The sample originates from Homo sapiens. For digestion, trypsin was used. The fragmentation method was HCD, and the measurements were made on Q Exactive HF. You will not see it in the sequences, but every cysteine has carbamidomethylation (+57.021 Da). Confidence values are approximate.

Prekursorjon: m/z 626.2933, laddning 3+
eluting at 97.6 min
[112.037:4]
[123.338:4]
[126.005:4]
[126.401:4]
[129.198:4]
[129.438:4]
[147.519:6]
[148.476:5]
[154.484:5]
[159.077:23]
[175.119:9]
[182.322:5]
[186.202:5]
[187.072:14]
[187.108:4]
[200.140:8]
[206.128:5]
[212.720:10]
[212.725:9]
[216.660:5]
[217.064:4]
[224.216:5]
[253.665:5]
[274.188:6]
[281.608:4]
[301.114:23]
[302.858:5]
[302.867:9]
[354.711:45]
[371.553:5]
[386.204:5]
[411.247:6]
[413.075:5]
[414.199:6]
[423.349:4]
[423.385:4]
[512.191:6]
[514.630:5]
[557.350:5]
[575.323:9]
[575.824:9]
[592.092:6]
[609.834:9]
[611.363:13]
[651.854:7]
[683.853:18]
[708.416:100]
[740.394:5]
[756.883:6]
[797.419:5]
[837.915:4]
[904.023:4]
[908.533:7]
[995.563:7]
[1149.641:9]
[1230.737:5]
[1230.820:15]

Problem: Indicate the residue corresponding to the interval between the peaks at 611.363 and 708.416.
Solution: The observed gap, 97.053, agrees with the residue mass of proline (P), 97.053.

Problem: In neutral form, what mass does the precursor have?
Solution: Computed: 1875.858 Da. Method: (m/z − 1.00728) × 3.

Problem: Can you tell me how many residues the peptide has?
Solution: Residue count: 17.

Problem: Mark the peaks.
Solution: y6 at 708.416, y6²⁺ at 354.711, a2 at 159.077, b3 at 301.114, b2 at 187.072, y5 at 611.363, y11²⁺ 13C at 575.824, y12-H3PO4²⁺ at 609.834, y11 at 1149.641, y1 at 175.119, y11²⁺ at 575.323, y9 at 995.563, y8 at 908.533, y2 at 274.188, b4 at 414.199, y3 at 411.247, a4 at 386.204, y3²⁺ at 206.128

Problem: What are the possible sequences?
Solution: DANIM[+15.9949]S[+79.9663]PGSSLPSLHVR, probability 99%